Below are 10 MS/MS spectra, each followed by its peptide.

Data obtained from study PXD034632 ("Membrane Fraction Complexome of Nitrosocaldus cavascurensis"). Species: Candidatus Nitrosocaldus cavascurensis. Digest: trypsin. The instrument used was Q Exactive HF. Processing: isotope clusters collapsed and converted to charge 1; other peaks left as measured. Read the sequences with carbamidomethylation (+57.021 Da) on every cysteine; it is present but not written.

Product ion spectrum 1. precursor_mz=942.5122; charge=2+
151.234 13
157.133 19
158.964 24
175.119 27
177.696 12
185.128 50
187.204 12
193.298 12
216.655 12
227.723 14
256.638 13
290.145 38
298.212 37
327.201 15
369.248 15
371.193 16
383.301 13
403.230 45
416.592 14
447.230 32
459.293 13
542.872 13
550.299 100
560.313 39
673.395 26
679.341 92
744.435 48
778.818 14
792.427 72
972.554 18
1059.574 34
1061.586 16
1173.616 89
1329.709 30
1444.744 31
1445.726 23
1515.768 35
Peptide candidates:
  AIIAADGVNSEVALISNAR	very strong, 99%
Mods: none | Protein's organism: Candidatus Nitrosocaldus
Fragment ions: 157.133 = a2; 175.119 = y1; 185.128 = b2; 298.212 = b3; 369.248 = b4; 371.193 = int(IAAD); 447.230 = y4; 560.313 = y5; 673.395 = y6; 744.435 = y7; 972.554 = y9; 1059.574 = y10; 1173.616 = y11; 1329.709 = y13; 1444.744 = y14; 1515.768 = y15

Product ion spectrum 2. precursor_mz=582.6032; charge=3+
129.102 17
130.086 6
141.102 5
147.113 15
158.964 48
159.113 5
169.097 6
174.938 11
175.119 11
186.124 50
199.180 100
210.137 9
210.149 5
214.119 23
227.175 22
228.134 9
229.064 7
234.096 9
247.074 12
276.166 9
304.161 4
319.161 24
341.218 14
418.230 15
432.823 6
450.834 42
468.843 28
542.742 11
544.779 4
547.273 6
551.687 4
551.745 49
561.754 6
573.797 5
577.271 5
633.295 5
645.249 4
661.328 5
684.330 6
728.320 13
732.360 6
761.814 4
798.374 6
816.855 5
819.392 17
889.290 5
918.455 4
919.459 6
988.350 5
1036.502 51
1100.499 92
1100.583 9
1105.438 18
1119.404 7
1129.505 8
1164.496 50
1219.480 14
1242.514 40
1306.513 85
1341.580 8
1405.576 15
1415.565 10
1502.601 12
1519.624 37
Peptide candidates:
  LINVSNCM[Oxidation]NHEVGDK	very strong, 99%
Mods: oxidation on M8 | Protein's organism: Candidatus Nitrosocaldus
Fragment ions: 129.102 = y1-H2O; 130.086 = y1-NH3; 147.113 = y1; 199.180 = a2; 227.175 = b2; 319.161 = y3; 341.218 = b3; 418.230 = y4; 547.273 = y5; 645.249 = y11-NH3^2; 684.330 = y6; 798.374 = y7; 816.855 = y14^2; 1105.438 = y9; 1219.480 = y10; 1242.514 = y11-CH4SO; 1306.513 = y11; 1341.580 = y12-CH4SO; 1405.576 = y12; 1502.601 = y13-NH3; 1519.624 = y13

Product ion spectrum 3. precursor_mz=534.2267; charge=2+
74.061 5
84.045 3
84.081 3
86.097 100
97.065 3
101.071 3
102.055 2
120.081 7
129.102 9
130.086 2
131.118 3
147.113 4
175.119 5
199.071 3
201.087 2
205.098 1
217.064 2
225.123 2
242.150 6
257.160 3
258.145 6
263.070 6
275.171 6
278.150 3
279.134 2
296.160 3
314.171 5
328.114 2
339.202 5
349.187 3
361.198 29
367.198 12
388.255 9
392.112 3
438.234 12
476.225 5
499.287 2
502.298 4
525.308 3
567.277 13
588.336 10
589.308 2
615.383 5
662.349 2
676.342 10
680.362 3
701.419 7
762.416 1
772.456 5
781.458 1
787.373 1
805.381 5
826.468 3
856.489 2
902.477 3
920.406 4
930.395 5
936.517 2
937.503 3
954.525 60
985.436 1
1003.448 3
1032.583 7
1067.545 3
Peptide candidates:
  M[Oxidation]DESIDWR	very strong, 99%
Mods: oxidation on M1 | Protein's organism: Candidatus Nitrosocaldus
Fragment ions: 84.045 = E-H2O immonium; 86.097 = L/I immonium; 102.055 = E immonium; 175.119 = y1; 199.071 = b2-CH4SO; 263.070 = b2; 328.114 = b3-CH4SO; 361.198 = y2; 392.112 = b3; 476.225 = y3; 589.308 = y4; 676.342 = y5; 787.373 = y6-H2O; 805.381 = y6; 920.406 = y7

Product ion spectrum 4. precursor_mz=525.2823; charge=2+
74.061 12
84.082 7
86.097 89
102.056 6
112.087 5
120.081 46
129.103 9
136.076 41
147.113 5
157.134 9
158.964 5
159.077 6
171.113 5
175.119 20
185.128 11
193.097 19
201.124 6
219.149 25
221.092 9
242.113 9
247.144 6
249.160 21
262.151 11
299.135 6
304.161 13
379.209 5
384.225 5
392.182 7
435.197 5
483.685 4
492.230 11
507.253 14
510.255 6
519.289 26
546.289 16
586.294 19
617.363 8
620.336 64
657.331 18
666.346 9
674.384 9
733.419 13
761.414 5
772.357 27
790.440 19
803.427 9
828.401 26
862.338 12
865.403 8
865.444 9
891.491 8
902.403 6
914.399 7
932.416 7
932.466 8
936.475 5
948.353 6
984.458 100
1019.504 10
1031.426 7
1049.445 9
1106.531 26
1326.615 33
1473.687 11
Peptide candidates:
  GTTGITGSLSR	very strong, 99%
Mods: none | Protein's organism: Candidatus Nitrosocaldus
Fragment ions: 74.061 = T immonium; 86.097 = L/I immonium; 112.087 = R-NH3 immonium; 159.077 = b2; 175.119 = y1; 242.113 = b3-H2O; 262.151 = y2; 299.135 = b4-H2O; 519.289 = y5; 620.336 = y6; 733.419 = y7; 790.440 = y8; 891.491 = y9

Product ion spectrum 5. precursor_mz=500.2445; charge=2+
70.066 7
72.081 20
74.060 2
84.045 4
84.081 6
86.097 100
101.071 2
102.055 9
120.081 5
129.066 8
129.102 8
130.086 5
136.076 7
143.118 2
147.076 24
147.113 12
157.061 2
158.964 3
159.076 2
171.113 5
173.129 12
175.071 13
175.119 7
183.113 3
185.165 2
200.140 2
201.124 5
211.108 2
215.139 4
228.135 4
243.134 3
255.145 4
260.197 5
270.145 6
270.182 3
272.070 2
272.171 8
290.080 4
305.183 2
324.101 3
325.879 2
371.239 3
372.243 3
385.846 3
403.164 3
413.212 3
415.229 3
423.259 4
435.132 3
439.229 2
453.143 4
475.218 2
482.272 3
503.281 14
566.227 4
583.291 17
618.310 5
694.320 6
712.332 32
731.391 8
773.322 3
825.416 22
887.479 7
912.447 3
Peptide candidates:
  SSLECYIK	very strong, 99%
Mods: only the fixed ones | Protein's organism: Candidatus Nitrosocaldus
Fragment ions: 84.045 = E-H2O immonium; 84.081 = K-NH3 immonium; 86.097 = L/I immonium; 102.055 = E immonium; 129.102 = y1-H2O; 130.086 = y1-NH3; 136.076 = Y immonium; 147.076 = a2; 147.113 = y1; 157.061 = b2-H2O; 173.129 = int(SL-CO); 175.071 = b2; 183.113 = int(SL-H2O); 201.124 = int(SL); 215.139 = int(LE-CO); 243.134 = int(LE); 260.197 = y2; 270.145 = b3-H2O; 272.070 = int(EC-H2O); 290.080 = int(EC); 324.101 = int(CY); 403.164 = int(LEC); 413.212 = y6^2; 423.259 = y3; 435.132 = int(ECY-H2O); 453.143 = int(ECY); 566.227 = int(LECY); 583.291 = y4; 694.320 = y5-H2O; 712.332 = y5; 825.416 = y6; 912.447 = y7

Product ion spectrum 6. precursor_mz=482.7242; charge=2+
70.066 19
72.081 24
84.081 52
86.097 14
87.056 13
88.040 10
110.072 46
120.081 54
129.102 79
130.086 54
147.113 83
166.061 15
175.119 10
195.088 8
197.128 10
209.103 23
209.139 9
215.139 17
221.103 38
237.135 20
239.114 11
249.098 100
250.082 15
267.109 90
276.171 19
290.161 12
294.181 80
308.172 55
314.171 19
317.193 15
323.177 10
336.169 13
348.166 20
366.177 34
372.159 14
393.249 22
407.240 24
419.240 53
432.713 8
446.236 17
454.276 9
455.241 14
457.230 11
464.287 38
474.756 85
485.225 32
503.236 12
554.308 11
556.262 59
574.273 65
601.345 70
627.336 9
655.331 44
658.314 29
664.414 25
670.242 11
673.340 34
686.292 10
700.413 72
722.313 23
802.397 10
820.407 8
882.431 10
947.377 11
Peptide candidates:
  EIM[Oxidation]EEAAR	strong, 90%
Mods: oxidation on M3 | Protein's organism: Candidatus Nitrosocaldus
Fragment ions: 86.097 = L/I immonium; 175.119 = y1; 215.139 = a2; 317.193 = y3; 372.159 = b3-H2O; 446.236 = y4; 658.314 = y6-CH4SO; 722.313 = y6

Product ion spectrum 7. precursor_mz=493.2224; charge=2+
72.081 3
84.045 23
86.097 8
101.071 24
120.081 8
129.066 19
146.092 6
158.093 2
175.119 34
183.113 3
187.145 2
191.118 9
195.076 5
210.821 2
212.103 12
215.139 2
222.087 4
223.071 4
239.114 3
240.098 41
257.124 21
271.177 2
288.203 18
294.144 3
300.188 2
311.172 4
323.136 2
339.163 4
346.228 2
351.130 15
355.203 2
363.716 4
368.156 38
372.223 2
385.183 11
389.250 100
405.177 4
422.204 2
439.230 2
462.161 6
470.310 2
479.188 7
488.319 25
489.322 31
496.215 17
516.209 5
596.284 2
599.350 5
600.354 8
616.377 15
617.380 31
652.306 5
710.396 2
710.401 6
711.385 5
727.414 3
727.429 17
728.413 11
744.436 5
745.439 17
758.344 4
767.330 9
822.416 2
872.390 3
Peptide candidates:
  AFDSFNER	strong, 90%
Mods: none | Protein's organism: Candidatus Nitrosocaldus
Fragment ions: 84.045 = E-H2O immonium; 120.081 = F immonium; 158.093 = y1-NH3; 175.119 = y1; 191.118 = a2; 652.306 = y5; 767.330 = y6

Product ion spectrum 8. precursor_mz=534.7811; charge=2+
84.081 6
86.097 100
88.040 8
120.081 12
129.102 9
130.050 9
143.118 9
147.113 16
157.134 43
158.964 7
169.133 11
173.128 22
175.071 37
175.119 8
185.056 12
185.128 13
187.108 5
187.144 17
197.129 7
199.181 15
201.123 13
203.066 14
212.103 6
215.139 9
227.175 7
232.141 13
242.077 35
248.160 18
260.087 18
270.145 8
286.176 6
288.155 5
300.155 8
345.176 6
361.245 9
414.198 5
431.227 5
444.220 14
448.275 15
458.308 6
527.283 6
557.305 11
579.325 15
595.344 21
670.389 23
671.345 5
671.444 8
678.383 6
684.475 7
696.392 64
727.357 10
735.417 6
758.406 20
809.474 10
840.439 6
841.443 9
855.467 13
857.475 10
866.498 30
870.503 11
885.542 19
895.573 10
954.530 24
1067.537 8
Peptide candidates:
  DSGLTFSLTK	very strong, 99%
Mods: none | Protein's organism: Candidatus Nitrosocaldus
Fragment ions: 84.081 = K-NH3 immonium; 86.097 = L/I immonium; 88.040 = a1; 120.081 = F immonium; 129.102 = y1-H2O; 147.113 = y1; 173.128 = int(SL-CO); 175.071 = a2; 185.056 = b2-H2O; 187.144 = int(LT-CO); 197.129 = int(LT-H2O); 201.123 = int(SL); 203.066 = b2; 215.139 = int(LT); 242.077 = b3-H2O; 248.160 = y2; 260.087 = b3; 361.245 = y3; 448.275 = y4; 595.344 = y5; 678.383 = y6-H2O; 696.392 = y6; 809.474 = y7; 866.498 = y8

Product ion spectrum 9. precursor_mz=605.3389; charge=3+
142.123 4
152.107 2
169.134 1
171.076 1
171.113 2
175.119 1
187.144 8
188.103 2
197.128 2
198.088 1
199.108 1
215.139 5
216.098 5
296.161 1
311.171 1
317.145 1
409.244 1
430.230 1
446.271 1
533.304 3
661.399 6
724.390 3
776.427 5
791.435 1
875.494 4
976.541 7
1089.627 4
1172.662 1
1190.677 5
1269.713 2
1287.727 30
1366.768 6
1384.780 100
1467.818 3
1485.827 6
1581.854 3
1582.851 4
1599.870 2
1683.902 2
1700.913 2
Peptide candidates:
  LTNTPPTLTVDKSTVAR	very strong, 99%
Mods: none | Protein's organism: Candidatus Nitrosocaldus
Fragment ions: 171.113 = int(VA); 175.119 = y1; 187.144 = a2; 188.103 = int(TN-CO); 197.128 = b2-H2O; 198.088 = int(TN-H2O); 199.108 = int(TP); 215.139 = b2; 216.098 = int(TN); 296.161 = int(TPP); 311.171 = b3-H2O; 317.145 = int(TNT); 409.244 = int(PPTL); 430.230 = b4; 446.271 = y4; 533.304 = y5; 661.399 = y6; 776.427 = y7; 791.435 = y15-H2O^2; 875.494 = y8; 976.541 = y9; 1089.627 = y10; 1172.662 = y11-H2O; 1190.677 = y11; 1269.713 = y12-H2O; 1287.727 = y12; 1366.768 = y13-H2O; 1384.780 = y13; 1467.818 = y14-H2O; 1485.827 = y14; 1581.854 = y15-H2O; 1582.851 = y15-NH3; 1599.870 = y15; 1683.902 = y16-NH3; 1700.913 = y16

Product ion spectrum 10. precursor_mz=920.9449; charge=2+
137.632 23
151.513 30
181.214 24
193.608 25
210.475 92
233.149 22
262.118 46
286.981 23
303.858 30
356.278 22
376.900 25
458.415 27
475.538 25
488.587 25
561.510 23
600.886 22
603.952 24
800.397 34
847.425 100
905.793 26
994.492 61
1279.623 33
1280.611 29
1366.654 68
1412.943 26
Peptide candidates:
  NFGGVSGDLFGATNELSR	strong, 90%
Mods: none | Protein's organism: Candidatus Nitrosocaldus
Fragment ions: 262.118 = b2; 847.425 = y8; 994.492 = y9; 1279.623 = y12; 1366.654 = y13